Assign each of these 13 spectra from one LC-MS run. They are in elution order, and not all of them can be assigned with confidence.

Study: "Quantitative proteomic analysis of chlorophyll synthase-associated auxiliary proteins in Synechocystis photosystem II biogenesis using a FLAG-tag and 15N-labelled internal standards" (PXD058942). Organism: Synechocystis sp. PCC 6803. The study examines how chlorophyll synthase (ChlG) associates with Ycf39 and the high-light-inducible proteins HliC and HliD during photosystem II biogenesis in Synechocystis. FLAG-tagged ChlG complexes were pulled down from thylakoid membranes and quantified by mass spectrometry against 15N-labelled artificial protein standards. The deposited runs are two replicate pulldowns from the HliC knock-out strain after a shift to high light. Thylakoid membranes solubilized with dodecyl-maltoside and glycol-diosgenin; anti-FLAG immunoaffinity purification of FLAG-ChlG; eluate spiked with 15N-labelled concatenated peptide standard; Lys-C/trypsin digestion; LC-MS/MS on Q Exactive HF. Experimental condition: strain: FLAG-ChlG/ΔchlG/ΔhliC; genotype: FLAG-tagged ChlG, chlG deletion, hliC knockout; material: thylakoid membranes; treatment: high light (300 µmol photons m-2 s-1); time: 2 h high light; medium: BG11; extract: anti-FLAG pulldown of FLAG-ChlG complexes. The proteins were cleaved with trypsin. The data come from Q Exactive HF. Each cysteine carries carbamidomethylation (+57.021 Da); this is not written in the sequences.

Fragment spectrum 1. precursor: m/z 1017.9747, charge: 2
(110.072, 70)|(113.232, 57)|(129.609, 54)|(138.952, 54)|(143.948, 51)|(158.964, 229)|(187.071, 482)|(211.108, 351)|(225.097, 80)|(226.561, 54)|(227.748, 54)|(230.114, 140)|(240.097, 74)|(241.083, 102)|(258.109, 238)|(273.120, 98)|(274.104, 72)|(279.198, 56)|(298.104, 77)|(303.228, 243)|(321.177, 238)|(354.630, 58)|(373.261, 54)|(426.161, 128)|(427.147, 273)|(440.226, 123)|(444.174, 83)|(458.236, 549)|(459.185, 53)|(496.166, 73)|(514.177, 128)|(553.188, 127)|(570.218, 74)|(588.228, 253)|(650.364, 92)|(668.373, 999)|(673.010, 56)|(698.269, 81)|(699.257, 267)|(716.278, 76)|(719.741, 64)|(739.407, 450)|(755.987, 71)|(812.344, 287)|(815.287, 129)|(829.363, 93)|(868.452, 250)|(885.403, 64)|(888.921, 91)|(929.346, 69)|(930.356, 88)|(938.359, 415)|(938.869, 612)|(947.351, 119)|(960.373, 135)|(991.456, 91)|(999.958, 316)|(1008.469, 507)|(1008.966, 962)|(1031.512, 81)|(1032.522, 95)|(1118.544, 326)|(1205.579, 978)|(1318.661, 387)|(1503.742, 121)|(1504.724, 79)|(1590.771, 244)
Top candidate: QEGESGQISSYEAPIHSSK selected as M+1 (0.99)
Formula: C85H132N24O34 | Species: Synechocystis sp. | Order not fixed by the main ion series: Q1-E2, G3-E4, P14-I15, S17-K19
Matched peaks:
  110.072 imm(H)
  187.071 internal-EG
  225.097 internal-HS
  230.114 a2
  240.097 b2-H2O
  241.083 b2-NH3
  258.109 b2
  273.120 internal-SGQ
  274.104 internal-GES
  298.104 b3-NH3
  321.177 y3
  426.161 b4-H2O
  427.147 b4-NH3
  440.226 y4-H2O
  444.174 b4
  458.236 y4
  514.177 b5-NH3
  570.218 b6-H2O
  588.228 b6
  650.364 y6-H2O
  668.373 y6
  698.269 b7-H2O
  699.257 b7-NH3
  716.278 b7
  739.407 y7
  812.344 b8-NH3
  829.363 b8
  868.452 y8
  888.921 y17^2+
  1008.469 parent-H2O^2+
  1008.966 parent-NH3^2+
  1031.512 y9
  1032.522 y9 isotope
  1118.544 y10
  1205.579 y11
  1318.661 y12
  1503.742 y14
  1590.771 y15

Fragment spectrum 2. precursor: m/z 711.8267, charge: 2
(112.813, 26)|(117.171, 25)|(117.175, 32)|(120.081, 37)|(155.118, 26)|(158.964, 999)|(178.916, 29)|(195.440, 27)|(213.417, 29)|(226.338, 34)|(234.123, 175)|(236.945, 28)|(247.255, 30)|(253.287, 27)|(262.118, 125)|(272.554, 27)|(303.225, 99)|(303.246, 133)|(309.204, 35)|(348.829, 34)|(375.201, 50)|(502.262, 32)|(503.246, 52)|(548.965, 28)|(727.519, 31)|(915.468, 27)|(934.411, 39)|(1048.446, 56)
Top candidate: NFLNTTNDPN[Deamidated]SGK (0.45); or NFLNTTN[Deamidated]DPNSGK (0.20); or another sequence or form (0.35)
The site of the modification is ambiguous.
Matched peaks, assuming the first:
  120.081 imm(F)
  234.123 a2
  262.118 b2
  375.201 b3
  503.246 y5
  934.411 y9
  1048.446 y10

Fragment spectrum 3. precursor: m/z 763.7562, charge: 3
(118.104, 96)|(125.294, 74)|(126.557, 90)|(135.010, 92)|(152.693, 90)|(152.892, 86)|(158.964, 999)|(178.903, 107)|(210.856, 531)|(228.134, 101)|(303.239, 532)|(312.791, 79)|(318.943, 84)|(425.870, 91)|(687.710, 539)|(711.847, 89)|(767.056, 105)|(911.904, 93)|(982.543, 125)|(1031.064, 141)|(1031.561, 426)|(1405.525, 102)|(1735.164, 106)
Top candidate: LNPPSPVQPAKPTVTVVESEAK selected as M+1 (0.60); or another sequence or form (0.40)
Matched peaks:
  228.134 b2
  687.710 y20^3+
  982.543 y19^2+
  1031.064 y20^2+
  1031.561 y20^2+ isotope

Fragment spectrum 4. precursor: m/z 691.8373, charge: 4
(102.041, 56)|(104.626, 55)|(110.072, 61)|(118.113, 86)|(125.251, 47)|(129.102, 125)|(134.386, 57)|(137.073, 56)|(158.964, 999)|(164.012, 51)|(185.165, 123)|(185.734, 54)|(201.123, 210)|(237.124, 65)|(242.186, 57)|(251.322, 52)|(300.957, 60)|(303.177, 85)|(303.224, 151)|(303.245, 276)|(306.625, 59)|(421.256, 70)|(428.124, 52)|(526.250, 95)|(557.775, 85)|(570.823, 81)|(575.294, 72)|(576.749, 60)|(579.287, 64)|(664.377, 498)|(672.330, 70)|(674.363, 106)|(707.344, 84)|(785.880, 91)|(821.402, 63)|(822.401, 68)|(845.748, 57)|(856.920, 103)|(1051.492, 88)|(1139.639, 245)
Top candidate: VEPGRFYEINHLDAAPEDSYVVDK selected as M+1 (0.60); or another sequence or form (0.40)
Matched peaks:
  110.072 imm(H)
  129.102 y1-H2O
  201.123 a2
  526.250 y9^2+
  785.880 b13^2+
  821.402 b14^2+
  845.748 y22^3+
  856.920 b15^2+
  1051.492 y9

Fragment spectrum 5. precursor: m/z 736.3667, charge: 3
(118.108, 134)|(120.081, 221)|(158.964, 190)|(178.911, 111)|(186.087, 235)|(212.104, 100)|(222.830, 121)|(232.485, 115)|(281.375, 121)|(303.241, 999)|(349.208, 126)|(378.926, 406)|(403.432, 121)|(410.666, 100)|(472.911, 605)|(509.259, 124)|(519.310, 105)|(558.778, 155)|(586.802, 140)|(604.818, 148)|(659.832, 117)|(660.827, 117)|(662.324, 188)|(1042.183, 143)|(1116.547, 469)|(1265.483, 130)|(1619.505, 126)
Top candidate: GQAQGLTWFTPNEEQGLTTK selected as M+1 (0.60); or another sequence or form (0.40)
Matched peaks:
  120.081 imm(F)
  186.087 b2
  349.208 y3
  519.310 y5
  558.778 y10^2+
  1116.547 y10

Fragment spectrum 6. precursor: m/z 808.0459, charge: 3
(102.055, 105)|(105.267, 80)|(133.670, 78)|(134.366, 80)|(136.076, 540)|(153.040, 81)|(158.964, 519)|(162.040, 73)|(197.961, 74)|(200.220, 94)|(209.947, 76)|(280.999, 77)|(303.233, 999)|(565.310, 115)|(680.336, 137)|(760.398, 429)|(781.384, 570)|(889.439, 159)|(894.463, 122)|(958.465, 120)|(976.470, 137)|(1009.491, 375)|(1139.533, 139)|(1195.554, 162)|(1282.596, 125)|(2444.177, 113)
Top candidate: RFDELVESYSGEDLTDYNLR selected as M+1 (0.99)
Formula: C105H157N27O39 | Species: Synechocystis sp. | Order not fixed by the main ion series: R1-V6, G11-E12, Y17-R20
Matched peaks:
  102.055 imm(E)
  136.076 imm(Y)
  565.310 y4
  680.336 y5
  760.398 b6
  781.384 y6
  889.439 b7
  894.463 y7
  958.465 b8-H2O
  976.470 b8
  1009.491 y8
  1139.533 b9
  1195.554 y10
  1282.596 y11

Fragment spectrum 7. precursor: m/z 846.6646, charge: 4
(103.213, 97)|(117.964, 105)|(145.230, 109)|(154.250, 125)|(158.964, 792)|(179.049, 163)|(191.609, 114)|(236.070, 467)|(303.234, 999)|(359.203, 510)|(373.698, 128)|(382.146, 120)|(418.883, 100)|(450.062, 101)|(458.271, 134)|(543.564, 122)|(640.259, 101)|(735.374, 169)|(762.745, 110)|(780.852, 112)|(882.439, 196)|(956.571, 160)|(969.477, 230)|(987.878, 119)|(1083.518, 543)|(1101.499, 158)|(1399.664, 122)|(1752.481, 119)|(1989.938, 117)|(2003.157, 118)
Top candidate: AAEYM[Oxidation]THAPLGSLNSVGGVITDVNSFNYVSPR selected as M+1 (0.55); or another sequence or form (0.45)
Matched peaks:
  359.203 y3
  458.271 y4
  735.374 y6
  882.439 y7
  969.477 y8
  1083.518 y9
  1101.499 b10

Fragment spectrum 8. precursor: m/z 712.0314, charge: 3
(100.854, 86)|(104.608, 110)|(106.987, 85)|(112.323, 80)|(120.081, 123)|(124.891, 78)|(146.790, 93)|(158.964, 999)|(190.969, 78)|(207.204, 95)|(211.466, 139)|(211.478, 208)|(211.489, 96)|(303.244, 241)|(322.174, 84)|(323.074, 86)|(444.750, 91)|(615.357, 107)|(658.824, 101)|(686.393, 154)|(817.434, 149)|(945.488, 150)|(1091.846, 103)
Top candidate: DKAPSAQETFLQMAQAAGLR selected as M+1 (0.60); or another sequence or form (0.40)
Matched peaks:
  120.081 imm(F)
  615.357 y6
  658.824 b12^2+
  686.393 y7
  817.434 y8
  945.488 y9

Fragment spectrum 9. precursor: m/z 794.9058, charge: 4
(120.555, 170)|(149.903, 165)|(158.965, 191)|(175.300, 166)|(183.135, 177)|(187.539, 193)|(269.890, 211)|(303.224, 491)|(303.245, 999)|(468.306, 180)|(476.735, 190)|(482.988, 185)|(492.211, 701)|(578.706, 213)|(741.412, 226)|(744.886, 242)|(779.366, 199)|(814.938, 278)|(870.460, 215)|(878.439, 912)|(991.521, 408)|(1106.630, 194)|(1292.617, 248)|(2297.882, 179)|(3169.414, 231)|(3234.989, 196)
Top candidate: M[Oxidation]SYLIAVVAN[Deamidated]RIAAEEAYTTLEQAGFAQK selected as M+1 (0.60); or another sequence or form (0.40)
Matched peaks:
  878.439 y8
  991.521 y9

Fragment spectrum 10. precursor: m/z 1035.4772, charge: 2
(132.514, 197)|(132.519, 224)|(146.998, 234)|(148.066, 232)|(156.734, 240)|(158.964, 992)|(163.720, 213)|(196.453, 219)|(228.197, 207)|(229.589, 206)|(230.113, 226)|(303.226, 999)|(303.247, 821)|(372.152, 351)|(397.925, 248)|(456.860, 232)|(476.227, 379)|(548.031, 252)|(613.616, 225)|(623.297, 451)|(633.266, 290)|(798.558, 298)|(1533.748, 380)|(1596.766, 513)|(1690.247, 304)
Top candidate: ENQTPVCEFLVEFPGM[Oxidation]R selected as M+1 (0.70); or another sequence or form (0.30)
Matched peaks:
  372.152 b3
  476.227 y4
  623.297 y5
  1596.766 y13

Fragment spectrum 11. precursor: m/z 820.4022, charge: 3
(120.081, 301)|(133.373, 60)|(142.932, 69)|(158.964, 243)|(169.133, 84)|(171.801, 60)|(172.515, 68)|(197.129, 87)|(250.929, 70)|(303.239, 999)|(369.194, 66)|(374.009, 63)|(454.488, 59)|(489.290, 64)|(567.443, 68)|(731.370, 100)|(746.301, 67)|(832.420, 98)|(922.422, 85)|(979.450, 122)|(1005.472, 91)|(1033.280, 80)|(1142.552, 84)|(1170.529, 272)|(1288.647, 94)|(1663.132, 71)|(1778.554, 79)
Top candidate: RMPNFFETFPVIM[Oxidation]TDADGVVR selected as M+1 (0.90)
Formula: C110H168N28O32S2 | Species: Synechocystis sp. | Order not fixed by the main ion series: R1-E7, T8-F9, P10-I12, D15-V20
Matched peaks:
  120.081 imm(F)
  731.370 y7
  832.420 y8
  922.422 b7
  979.450 y9
  1005.472 b8-H2O
  1142.552 b20^2+
  1170.529 b9
  1288.647 y12

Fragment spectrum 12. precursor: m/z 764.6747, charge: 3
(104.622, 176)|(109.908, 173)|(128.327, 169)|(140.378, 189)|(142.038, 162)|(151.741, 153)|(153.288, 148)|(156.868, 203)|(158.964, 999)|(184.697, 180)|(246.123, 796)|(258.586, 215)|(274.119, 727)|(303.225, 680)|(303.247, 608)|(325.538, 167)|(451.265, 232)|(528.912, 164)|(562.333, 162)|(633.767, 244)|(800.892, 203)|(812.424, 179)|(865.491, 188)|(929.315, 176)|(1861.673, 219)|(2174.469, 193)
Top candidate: SWFDQDTFEM[Oxidation]THLADYLR selected as M+1 (0.50); or another sequence or form (0.50)
Matched peaks:
  246.123 a2
  274.119 b2
  451.265 y3

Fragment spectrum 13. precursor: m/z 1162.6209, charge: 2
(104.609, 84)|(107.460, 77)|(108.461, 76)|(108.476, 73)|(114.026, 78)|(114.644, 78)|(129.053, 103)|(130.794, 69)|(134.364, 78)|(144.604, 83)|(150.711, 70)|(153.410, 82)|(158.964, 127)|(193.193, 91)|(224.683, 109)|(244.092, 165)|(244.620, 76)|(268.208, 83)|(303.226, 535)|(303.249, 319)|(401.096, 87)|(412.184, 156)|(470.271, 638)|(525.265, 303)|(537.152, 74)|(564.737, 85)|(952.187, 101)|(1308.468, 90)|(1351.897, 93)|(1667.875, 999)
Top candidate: DQVSLIPFQGENAEVLLPPTR selected as M+1 (0.60); or another sequence or form (0.40)
Matched peaks:
  244.092 b2
  412.184 b4-H2O
  470.271 y4
  525.265 b5-H2O
  1667.875 y15